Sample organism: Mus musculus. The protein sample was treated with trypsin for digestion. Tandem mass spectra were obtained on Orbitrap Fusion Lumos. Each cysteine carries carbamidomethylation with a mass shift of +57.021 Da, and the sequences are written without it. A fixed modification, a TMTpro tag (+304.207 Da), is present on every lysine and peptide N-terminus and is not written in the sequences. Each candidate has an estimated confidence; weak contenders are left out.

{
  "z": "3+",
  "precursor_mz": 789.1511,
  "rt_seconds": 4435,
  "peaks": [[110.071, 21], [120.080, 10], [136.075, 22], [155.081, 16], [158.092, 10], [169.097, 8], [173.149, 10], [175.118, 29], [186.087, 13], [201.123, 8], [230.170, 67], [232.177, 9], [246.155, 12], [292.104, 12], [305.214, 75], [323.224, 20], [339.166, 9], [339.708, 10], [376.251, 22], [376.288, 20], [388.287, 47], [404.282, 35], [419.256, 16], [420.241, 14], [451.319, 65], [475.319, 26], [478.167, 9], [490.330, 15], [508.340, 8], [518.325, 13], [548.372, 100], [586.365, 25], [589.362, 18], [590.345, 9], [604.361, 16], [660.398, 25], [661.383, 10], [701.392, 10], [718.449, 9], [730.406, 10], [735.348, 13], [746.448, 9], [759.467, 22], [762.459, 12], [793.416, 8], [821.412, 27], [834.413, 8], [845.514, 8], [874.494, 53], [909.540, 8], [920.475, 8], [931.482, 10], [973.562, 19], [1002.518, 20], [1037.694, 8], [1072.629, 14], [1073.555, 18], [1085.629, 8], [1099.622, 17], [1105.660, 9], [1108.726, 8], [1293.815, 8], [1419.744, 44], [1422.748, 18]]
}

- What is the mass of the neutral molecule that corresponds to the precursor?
  2364.431 Da, from (m/z − 1.00728) × 3.

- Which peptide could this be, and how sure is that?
  VGQAVDVVGQAGKPK (99%)

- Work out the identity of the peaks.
  * 305.214 = tag ion
* 376.288 = a1
* 404.282 = b1
* 451.319 = y1
* 548.372 = y2
* 589.362 = b3
* 660.398 = b4
* 759.467 = b5
* 874.494 = b6
* 909.540 = b13++
* 973.562 = b7
* 1037.694 = y4
* 1072.629 = b8
* 1108.726 = y5
* 1293.815 = y7
Probably co-isolated: AVEGCVSASQAATEDGQLLR [z=3] - y1 175.118, b2 475.319, y5 586.365, b3 604.361, b4 661.383, y6 701.392, b5 821.412, y8 931.482, y9 1002.518, y10 1073.555